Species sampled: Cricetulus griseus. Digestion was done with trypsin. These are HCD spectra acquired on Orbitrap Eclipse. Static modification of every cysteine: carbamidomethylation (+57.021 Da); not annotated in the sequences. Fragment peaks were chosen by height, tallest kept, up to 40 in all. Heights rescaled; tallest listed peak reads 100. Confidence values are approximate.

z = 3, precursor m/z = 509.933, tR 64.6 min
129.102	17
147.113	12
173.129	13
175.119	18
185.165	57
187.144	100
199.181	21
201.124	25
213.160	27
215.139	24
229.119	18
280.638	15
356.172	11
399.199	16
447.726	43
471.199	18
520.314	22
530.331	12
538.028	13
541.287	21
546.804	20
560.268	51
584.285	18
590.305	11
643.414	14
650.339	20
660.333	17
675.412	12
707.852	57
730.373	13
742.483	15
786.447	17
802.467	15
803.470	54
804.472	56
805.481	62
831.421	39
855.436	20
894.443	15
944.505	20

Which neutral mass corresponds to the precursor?
Multiplying (m/z − 1.00728) by 3 gives a neutral mass of 1526.777 Da.

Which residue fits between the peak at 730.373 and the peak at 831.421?
Taking the difference yields 101.048, in agreement with threonine (T), residue mass 101.048.

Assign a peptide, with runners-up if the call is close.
{"IDAFHITGLPDNSK": 0.99}

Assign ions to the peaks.
129.102: y1-H2O | 147.113: y1 | 201.124: a2 | 229.119: b2 | 280.638: y5(2+) | 356.172: int AFH | 471.199: int DAFH | 541.287: y10(2+) | 560.268: y5 | 584.285: b5 | 650.339: y12(2+) | 707.852: y13(2+) | 730.373: y7 | 831.421: y8 | 855.436: b8 | 944.505: y9

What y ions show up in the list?
y1, y5, y7, y8, y9, y10, y12 and y13.

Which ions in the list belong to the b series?
b2, b5 and b8.

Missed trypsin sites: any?
No site was missed.

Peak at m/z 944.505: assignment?
m/z: 944.505 | Ion: y9 | Description: the last 9 residues (ITGLPDNSK), charge 1+